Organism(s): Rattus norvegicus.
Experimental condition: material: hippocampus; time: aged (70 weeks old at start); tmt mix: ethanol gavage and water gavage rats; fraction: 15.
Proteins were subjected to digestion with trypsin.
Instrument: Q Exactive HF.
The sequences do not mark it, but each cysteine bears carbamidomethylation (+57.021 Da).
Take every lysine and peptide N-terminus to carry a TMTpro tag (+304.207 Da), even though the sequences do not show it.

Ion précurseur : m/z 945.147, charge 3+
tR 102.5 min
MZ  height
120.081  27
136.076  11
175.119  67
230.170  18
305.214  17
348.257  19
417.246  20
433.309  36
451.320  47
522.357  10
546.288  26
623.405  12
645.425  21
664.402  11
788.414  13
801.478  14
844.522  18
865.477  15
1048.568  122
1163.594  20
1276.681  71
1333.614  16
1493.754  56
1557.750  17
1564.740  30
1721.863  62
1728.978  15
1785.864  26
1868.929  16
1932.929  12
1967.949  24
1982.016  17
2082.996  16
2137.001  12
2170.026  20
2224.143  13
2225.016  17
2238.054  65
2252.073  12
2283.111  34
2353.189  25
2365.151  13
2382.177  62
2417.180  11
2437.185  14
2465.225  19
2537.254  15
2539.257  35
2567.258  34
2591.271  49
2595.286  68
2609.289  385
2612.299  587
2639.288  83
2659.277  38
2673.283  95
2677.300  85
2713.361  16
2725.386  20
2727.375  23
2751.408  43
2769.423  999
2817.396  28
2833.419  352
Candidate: M(ox)VISNPAATQSDIDFLIEEIER plus a sodium ion in place of a proton (+21.982 Da), site not determined
Certainty: strong, 90%
Runners-up: -
Observed mass: 2832.419 Da
Annotated peaks:
* 120.081 = imm(F)
* 175.119 = y1
* 305.214 = intact tag
* 417.246 = y3
* 546.288 = y4
* 664.402 = b3
* 788.414 = y6
* 801.478 = b5-CH4SO
* 865.477 = b5
* 1048.568 = y8
* 1163.594 = y9
* 1276.681 = y10
* 1493.754 = b12-CH4SO
* 1557.750 = b12
* 1721.863 = b14-CH4SO
* 1785.864 = b14
* 1868.929 = b15-CH4SO
* 1932.929 = b15
* 1982.016 = b16-CH4SO
* 2082.996 = y18
* 2170.026 = y19
* 2224.143 = b18-CH4SO
* 2283.111 = y20
* 2353.189 = b19-CH4SO
* 2365.151 = y21-NH3
* 2382.177 = y21
* 2417.180 = b19
* 2833.419 = precursor